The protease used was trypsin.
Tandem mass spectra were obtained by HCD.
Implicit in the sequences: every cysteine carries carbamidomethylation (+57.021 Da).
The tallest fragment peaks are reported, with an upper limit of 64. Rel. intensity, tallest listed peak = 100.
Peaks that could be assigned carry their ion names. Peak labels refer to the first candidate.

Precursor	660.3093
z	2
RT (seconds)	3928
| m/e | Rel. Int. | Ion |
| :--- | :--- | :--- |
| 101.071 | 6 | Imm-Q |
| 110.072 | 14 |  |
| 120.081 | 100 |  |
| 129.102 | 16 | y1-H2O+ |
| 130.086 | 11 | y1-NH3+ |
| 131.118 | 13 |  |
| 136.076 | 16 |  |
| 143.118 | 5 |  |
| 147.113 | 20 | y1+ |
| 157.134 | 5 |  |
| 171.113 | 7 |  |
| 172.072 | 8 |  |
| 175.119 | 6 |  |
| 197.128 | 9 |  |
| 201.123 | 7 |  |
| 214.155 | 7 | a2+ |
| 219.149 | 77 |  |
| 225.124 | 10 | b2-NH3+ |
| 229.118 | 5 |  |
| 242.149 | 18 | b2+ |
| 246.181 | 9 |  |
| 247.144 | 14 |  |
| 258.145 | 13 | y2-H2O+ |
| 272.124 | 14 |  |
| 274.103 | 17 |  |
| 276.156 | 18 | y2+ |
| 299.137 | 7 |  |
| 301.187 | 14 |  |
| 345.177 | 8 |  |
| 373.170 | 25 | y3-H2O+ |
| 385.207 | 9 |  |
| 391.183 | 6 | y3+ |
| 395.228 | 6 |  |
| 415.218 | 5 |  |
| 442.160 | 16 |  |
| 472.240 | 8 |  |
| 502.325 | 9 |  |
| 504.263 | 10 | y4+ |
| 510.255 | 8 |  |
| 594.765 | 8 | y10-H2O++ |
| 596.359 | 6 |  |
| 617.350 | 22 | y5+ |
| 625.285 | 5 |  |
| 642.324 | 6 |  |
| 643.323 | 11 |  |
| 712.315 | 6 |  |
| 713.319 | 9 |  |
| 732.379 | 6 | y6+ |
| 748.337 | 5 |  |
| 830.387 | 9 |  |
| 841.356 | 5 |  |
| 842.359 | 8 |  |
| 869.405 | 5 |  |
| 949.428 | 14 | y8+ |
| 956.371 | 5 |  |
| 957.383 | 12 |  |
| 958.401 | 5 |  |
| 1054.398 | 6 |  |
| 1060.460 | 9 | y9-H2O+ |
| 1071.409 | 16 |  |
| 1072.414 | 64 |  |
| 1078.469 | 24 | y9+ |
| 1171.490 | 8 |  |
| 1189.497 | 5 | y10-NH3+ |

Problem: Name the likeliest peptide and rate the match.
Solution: IQEGCDILDEK
Match probability: 99%

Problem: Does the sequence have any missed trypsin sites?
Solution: None.

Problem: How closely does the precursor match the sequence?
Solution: Calculated m/z: 660.3110; error: -2.6 ppm.

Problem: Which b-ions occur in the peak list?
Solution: b2.

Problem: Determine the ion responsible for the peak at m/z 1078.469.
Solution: The ion observed at m/z 1078.469 is y9+. It represents the last 9 residues (EGCDILDEK), charge 1+.